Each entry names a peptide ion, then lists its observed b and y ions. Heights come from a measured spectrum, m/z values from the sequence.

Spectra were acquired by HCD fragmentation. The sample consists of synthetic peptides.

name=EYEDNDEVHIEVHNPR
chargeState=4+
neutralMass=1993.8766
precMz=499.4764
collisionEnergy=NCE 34
peak 175.119 I=14 <y1>
peak 262.140 I=37 <y4²⁺>
peak 272.172 I=46 <y2>
peak 293.113 I=5 <b2>
peak 311.675 I=24 <y5²⁺>
peak 334.514 I=14 <y8³⁺>
peak 367.537 I=8 <y9³⁺>
peak 376.196 I=4 <y6²⁺>
peak 386.215 I=54 <y3>
peak 410.551 I=1 <y10³⁺>
peak 432.738 I=21 <y7²⁺>
peak 448.893 I=7 <y11³⁺>
peak 486.908 I=2 <y12³⁺>
peak 501.267 I=100 <y8²⁺>
peak 523.274 I=51 <y4>
peak 550.802 I=25 <y9²⁺>
peak 615.323 I=17 <y10²⁺>
peak 622.342 I=32 <y5>
peak 672.836 I=31 <y11²⁺>
peak 729.858 I=11 <y12²⁺>
peak 751.385 I=82 <y6>
peak 787.371 I=9 <y13²⁺>
peak 864.469 I=56 <y7>
peak 1001.528 I=17 <y8>
peak 1100.596 I=2 <y9>
END

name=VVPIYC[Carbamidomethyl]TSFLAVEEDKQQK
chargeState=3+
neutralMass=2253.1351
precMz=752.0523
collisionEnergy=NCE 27
peak 147.113 I=5 <y1>
peak 199.144 I=26 <b2>
peak 266.166 I=3 <y4²⁺>
peak 275.171 I=2 <y2>
peak 296.197 I=2 <b3>
peak 403.230 I=4 <y3>
peak 452.722 I=3 <y7²⁺>
peak 502.256 I=7 <y8²⁺>
peak 531.325 I=6 <y4>
peak 537.775 I=3 <y9²⁺>
peak 594.317 I=2 <y10²⁺>
peak 646.352 I=6 <y5>
peak 667.851 I=2 <y11²⁺>
peak 711.367 I=4 <y12²⁺>
peak 761.891 I=15 <y13²⁺>
peak 775.394 I=9 <y6>
peak 841.906 I=24 <y14²⁺>
peak 904.437 I=16 <y7>
peak 923.438 I=100 <y15²⁺>
peak 979.980 I=18 <y16²⁺>
peak 1003.505 I=11 <y8>
peak 1028.506 I=76 <y17²⁺>
peak 1054.522 I=4 <b18²⁺>
peak 1074.543 I=12 <y9>
peak 1187.627 I=4 <y10>
peak 1334.695 I=3 <y11>
peak 1421.727 I=1 <y12>
peak 1522.775 I=2 <y13>
END

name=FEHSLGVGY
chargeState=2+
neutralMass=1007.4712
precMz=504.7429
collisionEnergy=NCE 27
peak 182.081 I=67 <y1>
peak 239.103 I=100 <y2>
peak 277.118 I=2 <b2>
peak 338.171 I=3 <y3>
peak 385.695 I=1 <b7²⁺>
peak 395.193 I=3 <y4>
peak 414.177 I=7 <b3>
peak 431.209 I=1 <y8²⁺>
peak 501.209 I=8 <b4>
peak 508.277 I=1 <y5>
peak 595.309 I=1 <y6>
peak 614.293 I=8 <b5>
peak 671.315 I=40 <b6>
peak 732.367 I=2 <y7>
peak 770.383 I=56 <b7>
peak 827.405 I=34 <b8>
peak 861.410 I=1 <y8>
END

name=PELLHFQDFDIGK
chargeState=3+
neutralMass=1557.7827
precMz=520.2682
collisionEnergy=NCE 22
peak 147.113 I=5 <y1>
peak 204.134 I=11 <y2>
peak 227.103 I=20 <b2>
peak 295.668 I=13 <b5²⁺>
peak 317.218 I=52 <y3>
peak 340.187 I=5 <b3>
peak 369.203 I=12 <b6²⁺>
peak 432.245 I=1 <y4>
peak 433.232 I=12 <b7²⁺>
peak 453.271 I=2 <b4>
peak 485.237 I=22 <y8²⁺>
peak 490.745 I=12 <b8²⁺>
peak 553.767 I=9 <y9²⁺>
peak 564.280 I=1 <b9²⁺>
peak 579.314 I=2 <y5>
peak 590.330 I=21 <b5>
peak 610.309 I=10 <y10²⁺>
peak 621.793 I=100 <b10²⁺>
peak 666.851 I=69 <y11²⁺>
peak 678.335 I=4 <b11²⁺>
peak 694.341 I=14 <y6>
peak 706.846 I=6 <b12²⁺>
peak 731.372 I=52 <y12²⁺>
peak 822.399 I=12 <y7>
peak 969.468 I=10 <y8>
peak 980.484 I=1 <b8>
peak 1242.579 I=5 <b10>
END